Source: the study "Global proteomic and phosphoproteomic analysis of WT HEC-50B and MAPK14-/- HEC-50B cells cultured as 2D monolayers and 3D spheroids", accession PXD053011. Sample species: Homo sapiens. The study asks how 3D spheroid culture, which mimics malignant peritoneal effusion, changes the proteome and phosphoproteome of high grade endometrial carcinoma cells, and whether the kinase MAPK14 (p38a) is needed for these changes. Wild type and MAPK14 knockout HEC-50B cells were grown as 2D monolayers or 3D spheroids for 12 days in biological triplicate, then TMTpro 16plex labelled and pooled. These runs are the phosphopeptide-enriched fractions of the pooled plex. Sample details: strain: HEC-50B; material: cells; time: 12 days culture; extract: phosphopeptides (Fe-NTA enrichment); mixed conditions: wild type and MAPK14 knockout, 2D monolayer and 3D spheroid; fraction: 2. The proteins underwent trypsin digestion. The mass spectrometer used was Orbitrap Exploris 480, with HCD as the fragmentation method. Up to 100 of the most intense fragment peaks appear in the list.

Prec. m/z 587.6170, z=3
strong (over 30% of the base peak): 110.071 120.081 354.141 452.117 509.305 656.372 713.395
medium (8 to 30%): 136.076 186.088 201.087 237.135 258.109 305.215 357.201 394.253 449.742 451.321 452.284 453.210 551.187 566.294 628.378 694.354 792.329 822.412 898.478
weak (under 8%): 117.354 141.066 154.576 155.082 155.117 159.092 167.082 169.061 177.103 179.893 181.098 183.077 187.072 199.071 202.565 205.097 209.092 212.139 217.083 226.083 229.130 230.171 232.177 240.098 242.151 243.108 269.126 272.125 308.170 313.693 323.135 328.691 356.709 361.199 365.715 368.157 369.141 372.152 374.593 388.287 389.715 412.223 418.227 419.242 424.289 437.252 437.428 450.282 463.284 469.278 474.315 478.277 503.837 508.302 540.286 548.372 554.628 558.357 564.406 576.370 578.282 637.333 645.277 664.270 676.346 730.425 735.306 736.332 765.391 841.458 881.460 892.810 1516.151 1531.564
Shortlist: {"(+304.21)-FGFGQGAGALVHS(+79.97)E": "99%"}
Modifications: a TMTpro tag on the N-terminus and phosphorylation on S13 | Chemical formula: C70[13C]7H115N18[15N]2O25P | Mass error: +2.1 ppm | Explained intensity: 65% | Backbone bonds with an ion: 11 of 13 | Neutral mass: 1759.829 Da
Fragment ions: {"509.305": "b2", "120.081": "immonium F", "656.372": "b3", "110.071": "immonium H", "452.117": "y3", "354.141": "y3-H3PO4", "713.395": "b4", "628.378": "a3", "186.088": "internal GQ", "452.284": "b1", "305.215": "cleaved tag", "694.354": "y7-H3PO4", "453.210": "y4-H3PO4", "792.329": "y7", "551.187": "y4", "822.412": "y9-H3PO4", "237.135": "internal VH", "566.294": "y5-H3PO4", "898.478": "b6", "841.458": "b5", "424.289": "a1", "664.270": "y5", "242.151": "internal GAL", "637.333": "y6-H3PO4", "735.306": "y6", "217.083": "y2-H3PO4", "765.391": "y8-H3PO4", "368.157": "y6++", "205.097": "internal GF", "177.103": "internal GF-CO", "243.108": "internal GQG"}